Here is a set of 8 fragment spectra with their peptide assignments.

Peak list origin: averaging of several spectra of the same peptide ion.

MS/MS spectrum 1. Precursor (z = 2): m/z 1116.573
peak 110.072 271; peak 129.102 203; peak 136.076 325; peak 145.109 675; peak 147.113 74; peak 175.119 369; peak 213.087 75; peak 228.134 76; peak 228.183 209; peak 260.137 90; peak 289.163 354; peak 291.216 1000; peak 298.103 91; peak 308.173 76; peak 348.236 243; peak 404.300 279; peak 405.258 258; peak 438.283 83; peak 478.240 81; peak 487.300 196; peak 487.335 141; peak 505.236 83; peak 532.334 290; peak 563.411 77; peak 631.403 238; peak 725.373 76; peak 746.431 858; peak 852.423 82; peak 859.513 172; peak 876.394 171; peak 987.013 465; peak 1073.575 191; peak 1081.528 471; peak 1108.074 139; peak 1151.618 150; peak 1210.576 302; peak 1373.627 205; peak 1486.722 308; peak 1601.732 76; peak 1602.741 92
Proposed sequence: (itraq4)-DK(itraq4)VDLYEGTASFLSENR - 99%
Chemical formula: C92[13C]6H154N24[15N]2O33
Monoisotopic mass: 2231.1314 Da
Identified fragments:
136.076: Y immonium
145.109: whole tag
175.119: y1
260.137: b1
289.163: y2
487.300: int. K(itraq4)VD
505.236: y4
532.334: b2
631.403: b3
725.373: b11-H2O^2
746.431: b4
852.423: y7
859.513: b5
987.013: y16^2
1081.528: y10
1151.618: b7
1210.576: y11
1373.627: y12
1486.722: y13
1601.732: y14
1602.741: y14 isotope

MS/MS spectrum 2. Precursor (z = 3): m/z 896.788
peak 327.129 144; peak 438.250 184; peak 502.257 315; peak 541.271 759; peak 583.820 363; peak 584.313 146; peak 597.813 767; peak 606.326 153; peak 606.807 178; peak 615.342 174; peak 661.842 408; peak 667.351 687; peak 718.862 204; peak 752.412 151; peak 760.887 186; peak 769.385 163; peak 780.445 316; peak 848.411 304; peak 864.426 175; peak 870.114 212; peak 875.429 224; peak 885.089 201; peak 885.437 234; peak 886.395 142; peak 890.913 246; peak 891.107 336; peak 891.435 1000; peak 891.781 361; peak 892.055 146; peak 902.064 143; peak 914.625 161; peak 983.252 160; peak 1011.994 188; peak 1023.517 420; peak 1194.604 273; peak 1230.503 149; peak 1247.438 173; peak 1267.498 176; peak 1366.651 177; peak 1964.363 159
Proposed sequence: (itraq4)-ELDIHTNNIQNTQDQITQM(ox)K(itraq4) - 99%
Chemical formula: C106[13C]6H186N32[15N]2O40S
Monoisotopic mass: 2687.3428 Da
Identified fragments:
438.250: y2
502.257: b3
541.271: b8^2
597.813: b9^2
615.342: b4
661.842: b10^2
667.351: y4
718.862: b11^2
752.412: b5
769.385: b12^2
780.445: y5
890.913: b14^2
891.107: precursor-NH3^3
891.435: precursor-NH3^3 isotope
891.781: precursor-NH3^3 2nd isotope
1023.517: y7
1194.604: b9
1366.651: y10

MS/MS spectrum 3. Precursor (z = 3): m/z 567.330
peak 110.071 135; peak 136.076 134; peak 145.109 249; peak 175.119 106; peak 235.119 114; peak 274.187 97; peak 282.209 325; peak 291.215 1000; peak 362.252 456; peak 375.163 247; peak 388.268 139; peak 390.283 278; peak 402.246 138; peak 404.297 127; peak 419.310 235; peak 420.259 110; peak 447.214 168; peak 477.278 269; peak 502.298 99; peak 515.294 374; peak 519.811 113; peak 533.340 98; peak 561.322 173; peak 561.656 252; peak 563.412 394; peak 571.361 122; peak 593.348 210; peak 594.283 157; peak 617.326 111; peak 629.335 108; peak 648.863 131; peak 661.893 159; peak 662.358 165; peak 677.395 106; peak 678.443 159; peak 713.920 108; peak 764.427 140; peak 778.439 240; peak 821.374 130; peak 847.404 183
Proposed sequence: (itraq4)-ELQFFNVDK(itraq4)K(itraq4) - 99%
Chemical formula: C71[13C]9H126N17[15N]3O20
Monoisotopic mass: 1698.9670 Da
Identified fragments:
145.109: whole tag
274.187: y1-NH3
282.209: y2^2
291.215: y1
515.294: b3
519.811: y6^2
561.322: precursor-H2O^3
561.656: precursor-NH3^3
563.412: y2
593.348: y7^2
648.863: y8-NH3^2
662.358: b4
678.443: y3
713.920: y9^2

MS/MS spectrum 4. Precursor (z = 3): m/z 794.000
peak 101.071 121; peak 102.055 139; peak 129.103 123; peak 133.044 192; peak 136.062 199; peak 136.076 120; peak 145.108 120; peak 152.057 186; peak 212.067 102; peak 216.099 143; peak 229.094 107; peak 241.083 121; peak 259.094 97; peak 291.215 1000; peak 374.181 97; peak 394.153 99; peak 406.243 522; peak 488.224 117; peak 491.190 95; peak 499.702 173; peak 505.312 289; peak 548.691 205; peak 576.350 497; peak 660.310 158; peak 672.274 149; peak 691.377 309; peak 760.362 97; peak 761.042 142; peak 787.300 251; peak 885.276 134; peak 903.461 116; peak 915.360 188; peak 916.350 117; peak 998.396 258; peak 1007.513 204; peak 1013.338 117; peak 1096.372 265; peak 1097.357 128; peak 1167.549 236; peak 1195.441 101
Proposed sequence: (itraq4)-DNNS(ph)DDQTVC(cam)SQTDAVDK(itraq4) - 99%
Chemical formula: C84[13C]6H147N26[15N]2O43PS
Monoisotopic mass: 2378.9777 Da
Identified fragments:
101.071: Q immonium
133.044: C(cam) immonium
145.108: whole tag
216.099: int. SQ
229.094: int. NN
291.215: y1
374.181: b2
406.243: y2
488.224: b3
505.312: y3
576.350: y4
672.274: b5-H3PO4
691.377: y5
787.300: b6-H3PO4
885.276: b6
903.461: y7-NH3
915.360: b7-H3PO4
916.350: b7-H3PO4 isotope
1007.513: y8
1013.338: b7
1096.372: b8-H2O
1097.357: b8-NH3
1167.549: y9
1195.441: b9-H2O

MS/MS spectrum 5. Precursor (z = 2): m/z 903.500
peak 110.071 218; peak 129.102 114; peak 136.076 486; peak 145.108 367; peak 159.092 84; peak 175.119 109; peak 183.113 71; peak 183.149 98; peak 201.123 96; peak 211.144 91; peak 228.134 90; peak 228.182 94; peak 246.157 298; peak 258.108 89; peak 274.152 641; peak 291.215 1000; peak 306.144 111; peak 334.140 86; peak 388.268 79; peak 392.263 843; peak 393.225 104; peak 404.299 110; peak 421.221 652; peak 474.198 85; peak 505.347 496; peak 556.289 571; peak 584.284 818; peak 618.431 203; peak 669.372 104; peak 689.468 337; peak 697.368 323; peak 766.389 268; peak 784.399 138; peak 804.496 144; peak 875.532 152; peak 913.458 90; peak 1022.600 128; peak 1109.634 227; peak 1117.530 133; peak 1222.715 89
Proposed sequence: (itraq4)-EFYLSFADALLTK(itraq4) - 99%
Chemical formula: C81[13C]6H132N16[15N]2O23
Monoisotopic mass: 1804.9855 Da
Identified fragments:
136.076: Y immonium
145.108: whole tag
183.113: int. LS-H2O
201.123: int. LS
246.157: a1
258.108: int. ADA
274.152: b1
291.215: y1
306.144: int. SFA
334.140: int. FAD
392.263: y2
393.225: a2
421.221: b2
505.347: y3
556.289: a3
584.284: b3
618.431: y4
669.372: a4
689.468: y5
697.368: b4
766.389: b5-H2O
784.399: b5
804.496: y6
875.532: y7
913.458: b6-H2O
1022.600: y8
1109.634: y9
1117.530: b8
1222.715: y10

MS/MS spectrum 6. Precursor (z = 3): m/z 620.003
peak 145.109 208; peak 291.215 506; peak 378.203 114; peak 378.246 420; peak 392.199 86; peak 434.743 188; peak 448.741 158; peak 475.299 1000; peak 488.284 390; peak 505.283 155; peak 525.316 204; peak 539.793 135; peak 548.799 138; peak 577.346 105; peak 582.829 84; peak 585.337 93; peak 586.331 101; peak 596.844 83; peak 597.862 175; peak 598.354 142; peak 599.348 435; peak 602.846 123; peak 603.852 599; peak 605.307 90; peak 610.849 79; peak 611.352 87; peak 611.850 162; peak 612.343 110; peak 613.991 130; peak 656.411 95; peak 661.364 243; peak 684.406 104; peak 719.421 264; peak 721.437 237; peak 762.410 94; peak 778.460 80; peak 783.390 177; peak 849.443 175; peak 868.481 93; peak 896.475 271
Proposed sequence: (itraq4)-FRDGYLISTGEPSK(itraq4) - 99%
Chemical formula: C78[13C]6H132N20[15N]2O25
Monoisotopic mass: 1856.9876 Da
Identified fragments:
145.109: whole tag
291.215: y1
378.246: y2
392.199: b5^2
448.741: b6^2
475.299: y3
505.283: b7^2
539.793: b8-H2O^2
548.799: b8^2
586.331: y4-H2O
661.364: y5
762.410: y6
783.390: b5
849.443: y7
868.481: a6
896.475: b6

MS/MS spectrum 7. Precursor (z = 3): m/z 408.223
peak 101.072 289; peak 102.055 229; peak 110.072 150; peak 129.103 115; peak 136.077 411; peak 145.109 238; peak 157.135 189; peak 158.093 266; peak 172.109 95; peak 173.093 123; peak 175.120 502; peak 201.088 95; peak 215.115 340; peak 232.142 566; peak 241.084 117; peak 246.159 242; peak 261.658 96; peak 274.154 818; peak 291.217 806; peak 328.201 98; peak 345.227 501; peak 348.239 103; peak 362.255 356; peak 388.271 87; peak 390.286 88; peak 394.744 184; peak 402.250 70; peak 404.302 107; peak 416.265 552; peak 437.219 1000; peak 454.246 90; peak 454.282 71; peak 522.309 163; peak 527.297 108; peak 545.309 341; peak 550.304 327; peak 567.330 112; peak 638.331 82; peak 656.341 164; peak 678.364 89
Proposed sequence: (itraq4)-EYIQEAIGR - 99%
Chemical formula: C51[13C]3H87N14[15N]O17
Monoisotopic mass: 1221.6475 Da
Identified fragments:
101.072: Q immonium
102.055: E immonium
136.077: Y immonium
145.109: whole tag
158.093: y1-NH3
173.093: int. EA-CO
175.120: y1
201.088: int. EA
215.115: y2-NH3
232.142: y2
246.159: a1
274.154: b1
328.201: y3-NH3
345.227: y3
416.265: y4
437.219: b2
522.309: a3
527.297: y5-H2O
545.309: y5
550.304: b3
656.341: y6-NH3
678.364: b4

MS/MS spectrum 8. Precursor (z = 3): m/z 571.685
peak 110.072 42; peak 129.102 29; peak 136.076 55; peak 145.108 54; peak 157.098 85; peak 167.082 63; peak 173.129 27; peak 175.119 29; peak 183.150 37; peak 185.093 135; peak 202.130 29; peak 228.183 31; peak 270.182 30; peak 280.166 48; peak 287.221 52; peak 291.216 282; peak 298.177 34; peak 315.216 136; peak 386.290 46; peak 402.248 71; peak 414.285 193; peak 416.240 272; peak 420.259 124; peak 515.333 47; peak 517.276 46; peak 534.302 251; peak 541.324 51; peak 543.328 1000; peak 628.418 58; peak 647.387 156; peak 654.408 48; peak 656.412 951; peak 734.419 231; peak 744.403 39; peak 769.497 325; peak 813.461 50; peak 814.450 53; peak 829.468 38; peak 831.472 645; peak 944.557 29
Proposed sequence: (itraq4)-GIVEIIIPSLNEK(itraq4) - 99%
Chemical formula: C73[13C]6H137N17[15N]2O22
Monoisotopic mass: 1712.0328 Da
Identified fragments:
145.108: whole tag
157.098: int. PS-CO
167.082: int. PS-H2O
185.093: int. PS
202.130: b1
280.166: int. IPS-H2O
287.221: a2
291.216: y1
298.177: int. IPS
315.216: b2
386.290: a3
402.248: y2-H2O
414.285: b3
416.240: y6^2
420.259: y2
515.333: a4
517.276: y3-NH3
534.302: y3
543.328: b4
628.418: a5
647.387: y4
656.412: b5
734.419: y5
769.497: b6
813.461: y6-H2O
814.450: y6-NH3
831.472: y6
944.557: y7

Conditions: Sample: Plasmodium falciparum. Which fragmentation method? HCD.